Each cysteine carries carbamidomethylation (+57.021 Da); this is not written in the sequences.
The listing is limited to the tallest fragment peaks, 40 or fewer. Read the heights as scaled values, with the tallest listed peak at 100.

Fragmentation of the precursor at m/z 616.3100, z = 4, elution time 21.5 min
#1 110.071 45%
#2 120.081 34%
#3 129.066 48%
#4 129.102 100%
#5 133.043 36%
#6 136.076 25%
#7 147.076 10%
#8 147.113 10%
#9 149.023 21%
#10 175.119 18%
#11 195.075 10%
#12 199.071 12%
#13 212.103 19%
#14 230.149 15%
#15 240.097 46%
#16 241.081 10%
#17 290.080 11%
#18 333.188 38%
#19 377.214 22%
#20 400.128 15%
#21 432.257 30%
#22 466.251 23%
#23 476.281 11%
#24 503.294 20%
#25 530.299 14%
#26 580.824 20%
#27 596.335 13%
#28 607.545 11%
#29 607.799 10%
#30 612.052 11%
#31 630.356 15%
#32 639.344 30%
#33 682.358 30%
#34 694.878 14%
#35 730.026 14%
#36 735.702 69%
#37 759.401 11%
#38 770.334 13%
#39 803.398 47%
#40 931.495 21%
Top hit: EQCEERIEEVTKKGNEAVASR (confidence 90%)
Stretches of unproven order: E1-Q2, R6-I7, G14-E16, A19-S20
Peak identities: {"175.119": "y1", "333.188": "y3", "432.257": "y4", "503.294": "y5", "803.398": "y8", "931.495": "y9", "466.251": "y9++", "530.299": "y10++", "580.824": "y11++", "630.356": "y12++", "694.878": "y13++", "759.401": "y14++", "596.335": "y16+++", "639.344": "y17+++", "682.358": "y18+++", "735.702": "y19+++", "240.097": "b2-H2O", "241.081": "b2-NH3", "400.128": "b3-H2O", "612.052": "precursor-NH3++++", "230.149": "internal TK", "290.080": "internal CE", "133.043": "imm(C(cam))"}

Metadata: Species sampled: Homo sapiens. Peptides were fragmented with HCD.